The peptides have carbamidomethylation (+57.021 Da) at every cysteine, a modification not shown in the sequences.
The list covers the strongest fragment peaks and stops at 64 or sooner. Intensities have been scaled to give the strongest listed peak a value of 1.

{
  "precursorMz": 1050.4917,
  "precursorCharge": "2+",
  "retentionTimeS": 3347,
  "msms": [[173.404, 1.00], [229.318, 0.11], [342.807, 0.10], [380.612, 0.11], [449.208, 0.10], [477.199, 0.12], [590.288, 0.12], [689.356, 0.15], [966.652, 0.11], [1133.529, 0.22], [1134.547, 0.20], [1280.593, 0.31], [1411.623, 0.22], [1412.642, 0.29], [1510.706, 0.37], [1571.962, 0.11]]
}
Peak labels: b4 (477.199) | b5 (590.288) | b6 (689.356) | y9 (1133.529) | y10 (1280.593) | y11 (1411.623) | y12 (1510.706)
Putative peptide: FAEEIVMFTTEEFGFFR
Reliability: 90%
Also possible: none in contention
Modifications: none
Chemical formula: C100H138N20O28S
Calculated monoisotopic mass: 2098.9710 Da
Explained intensity: 42%
Bond coverage: 5 of 16
Protein: Argininosuccinate lyase (argH, A0A0D8FQB4)
Taxon: Ferrimicrobium acidiphilum
Observed mass: 2098.969 Da
Order not shown by the fragments: F1-E4, T9-R17

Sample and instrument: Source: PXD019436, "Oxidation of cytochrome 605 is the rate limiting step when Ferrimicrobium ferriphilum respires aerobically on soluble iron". Organism: Ferrimicrobium acidiphilum DSM 19497. Recorded for this sample: strain: DSM 19497; material: cells. The digesting enzyme was trypsin. Instrument: Orbitrap Fusion, HCD.